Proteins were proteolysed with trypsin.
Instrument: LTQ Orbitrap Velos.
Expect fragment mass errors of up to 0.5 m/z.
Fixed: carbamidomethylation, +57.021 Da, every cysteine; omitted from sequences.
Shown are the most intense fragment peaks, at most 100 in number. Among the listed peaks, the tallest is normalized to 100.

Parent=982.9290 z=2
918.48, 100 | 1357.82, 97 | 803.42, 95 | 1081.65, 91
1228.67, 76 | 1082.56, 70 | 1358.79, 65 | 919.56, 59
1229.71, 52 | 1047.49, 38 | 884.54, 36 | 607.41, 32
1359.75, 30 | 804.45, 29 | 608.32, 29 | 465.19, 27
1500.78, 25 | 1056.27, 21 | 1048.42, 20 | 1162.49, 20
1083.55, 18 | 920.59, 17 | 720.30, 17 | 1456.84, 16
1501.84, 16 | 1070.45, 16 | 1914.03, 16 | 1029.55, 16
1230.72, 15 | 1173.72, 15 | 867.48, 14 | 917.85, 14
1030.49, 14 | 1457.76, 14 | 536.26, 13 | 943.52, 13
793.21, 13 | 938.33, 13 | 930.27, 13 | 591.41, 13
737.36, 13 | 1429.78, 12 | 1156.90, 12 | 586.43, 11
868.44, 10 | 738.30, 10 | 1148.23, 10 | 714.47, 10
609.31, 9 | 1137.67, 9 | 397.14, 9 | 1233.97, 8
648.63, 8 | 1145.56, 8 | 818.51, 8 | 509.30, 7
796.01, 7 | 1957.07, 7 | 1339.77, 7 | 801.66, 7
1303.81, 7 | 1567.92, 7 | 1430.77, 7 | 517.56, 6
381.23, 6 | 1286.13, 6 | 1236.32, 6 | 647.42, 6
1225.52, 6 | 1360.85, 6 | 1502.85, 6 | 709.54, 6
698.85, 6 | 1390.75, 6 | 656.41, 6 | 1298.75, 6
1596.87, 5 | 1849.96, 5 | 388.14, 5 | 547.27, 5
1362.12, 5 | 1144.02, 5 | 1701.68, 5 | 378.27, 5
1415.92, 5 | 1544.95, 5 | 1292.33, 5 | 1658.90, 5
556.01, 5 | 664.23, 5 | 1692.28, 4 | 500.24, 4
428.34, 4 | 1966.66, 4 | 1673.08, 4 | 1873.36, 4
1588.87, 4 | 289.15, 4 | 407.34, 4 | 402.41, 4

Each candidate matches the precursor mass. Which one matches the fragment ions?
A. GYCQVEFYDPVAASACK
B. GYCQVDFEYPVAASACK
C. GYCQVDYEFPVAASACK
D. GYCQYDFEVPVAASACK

Answer: A, GYCQVEFYDPVAASACK.

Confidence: 99%
Fragment ions: 918.48 [y9] | 1357.82 [y12] | 803.42 [y8] | 1081.65 [y10] | 1228.67 [y11] | 1082.56 [y10 isotope] | 1358.79 [y12 isotope] | 919.56 [y9 isotope] | 1229.71 [y11 isotope] | 1047.49 [b8] | 884.54 [b7] | 607.41 [y6] | 804.45 [y8 isotope] | 465.19 [y4] | 1500.78 [b13] | 1048.42 [b8 isotope] | 1162.49 [b9] | 720.30 [b6-NH3] | 1456.84 [y13] | 1501.84 [b13 isotope] | 1029.55 [b8-H2O] | 867.48 [b7-NH3] | 1457.76 [y13 isotope] | 536.26 [y5] | 793.21 [y14²⁺] | 591.41 [b5-NH3] | 737.36 [b6] | 1429.78 [b12] | 868.44 [b7-NH3 isotope] | 1145.56 [b9-NH3] | 509.30 [b4] | 1339.77 [y12-H2O] | 1567.92 [y14-NH3] | 1430.77 [b12 isotope] | 381.23 [b3] | 709.54 [a6] | 378.27 [y3] | 1658.90 [b15] | 289.15 [y2-H2O] | 402.41 [y8²⁺]